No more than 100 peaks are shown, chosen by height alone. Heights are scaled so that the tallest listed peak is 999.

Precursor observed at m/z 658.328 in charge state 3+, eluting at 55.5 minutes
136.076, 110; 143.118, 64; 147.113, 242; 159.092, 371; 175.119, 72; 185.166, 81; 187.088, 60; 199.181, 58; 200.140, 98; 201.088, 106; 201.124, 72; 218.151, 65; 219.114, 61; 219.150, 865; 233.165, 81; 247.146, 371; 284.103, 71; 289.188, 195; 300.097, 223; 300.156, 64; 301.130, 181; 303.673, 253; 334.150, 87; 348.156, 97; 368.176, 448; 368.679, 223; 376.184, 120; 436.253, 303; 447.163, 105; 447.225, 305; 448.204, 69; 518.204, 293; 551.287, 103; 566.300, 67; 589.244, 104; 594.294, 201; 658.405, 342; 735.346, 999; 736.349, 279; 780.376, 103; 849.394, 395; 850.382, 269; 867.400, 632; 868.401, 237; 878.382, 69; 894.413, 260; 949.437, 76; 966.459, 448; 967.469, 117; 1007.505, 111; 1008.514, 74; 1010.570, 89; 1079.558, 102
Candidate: FVEAFWNIVNW(+15.99)DFAAK 75%
Annotation:
147.113 → y1
159.092 → immonium W
200.140 → y2-H2O
201.088 → int. EA
201.124 → y2-NH3
218.151 → y2
219.114 → int. AF
219.150 → a2
247.146 → b2
289.188 → y3
300.156 → int. VEA
301.130 → int. WN
348.156 → int. EAF
368.176 → y6-H2O^2+
368.679 → y6-H2O^2+ iso1
376.184 → b3
436.253 → y4
447.225 → b4
551.287 → y5
566.300 → a5
594.294 → b5
735.346 → y6-H2O
736.349 → y6-H2O iso1
780.376 → b6
849.394 → y7-H2O
850.382 → y7-NH3
867.400 → y7
868.401 → y7 iso1
894.413 → b7
949.437 → y8-NH3
966.459 → y8
967.469 → y8 iso1
1007.505 → b8
1008.514 → b8 iso1
1079.558 → y9

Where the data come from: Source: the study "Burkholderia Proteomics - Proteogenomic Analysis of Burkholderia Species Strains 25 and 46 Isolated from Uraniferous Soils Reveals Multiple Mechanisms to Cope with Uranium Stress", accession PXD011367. Species sampled: Burkholderia sp. H5.7(2011). Sample conditions: strain: SRS-46; genome: SAMN08567954; material: cells; treatment: uranyl nitrate; dose: 1000 µM uranium; time: 1 day; medium: 4 M medium with 0.04% yeast extract. The protease here was trypsin. Acquisition was done on Q Exactive.